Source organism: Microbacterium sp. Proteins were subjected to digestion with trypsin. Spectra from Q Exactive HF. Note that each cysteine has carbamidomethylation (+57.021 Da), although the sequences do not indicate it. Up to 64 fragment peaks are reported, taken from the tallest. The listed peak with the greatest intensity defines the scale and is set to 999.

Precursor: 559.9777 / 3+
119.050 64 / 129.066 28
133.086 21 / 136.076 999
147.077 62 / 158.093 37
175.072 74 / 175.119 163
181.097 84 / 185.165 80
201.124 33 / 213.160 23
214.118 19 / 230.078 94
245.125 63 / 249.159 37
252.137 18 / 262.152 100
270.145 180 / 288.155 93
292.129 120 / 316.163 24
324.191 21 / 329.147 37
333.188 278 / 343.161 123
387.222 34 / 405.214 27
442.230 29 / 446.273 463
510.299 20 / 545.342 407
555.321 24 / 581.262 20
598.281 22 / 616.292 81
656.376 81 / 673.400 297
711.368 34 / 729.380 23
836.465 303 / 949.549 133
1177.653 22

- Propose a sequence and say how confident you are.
  SSLVNDILYQVLASR
Confidence in the match: 0.99

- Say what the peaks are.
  [(136.076, "imm(Y)"), (147.077, "a2"), (158.093, "y1-NH3"), (175.072, "b2"), (175.119, "y1"), (185.165, "internal LV-CO"), (201.124, "internal SL"), (213.160, "internal LV"), (214.118, "internal VN"), (230.078, "internal ND"), (245.125, "y2-NH3"), (262.152, "y2"), (270.145, "b3-H2O"), (288.155, "b3"), (292.129, "internal YQ"), (316.163, "y3-NH3"), (329.147, "internal VND"), (333.188, "y3"), (343.161, "internal NDI"), (387.222, "b4"), (405.214, "internal LYQ"), (442.230, "internal LVND"), (446.273, "y4"), (545.342, "y5"), (598.281, "b6-H2O"), (616.292, "b6"), (656.376, "y6-NH3"), (673.400, "y6"), (711.368, "b7-H2O"), (729.380, "b7"), (836.465, "y7"), (949.549, "y8"), (1177.653, "y10")]

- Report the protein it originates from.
  UvrABC system protein A (uvrA, A0AAJ5VDV8, Microbacterium maritypicum), residues 660 to 674.

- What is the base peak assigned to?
  The annotation at m/z 136.076 is imm(Y), which stands for the immonium ion of tyrosine.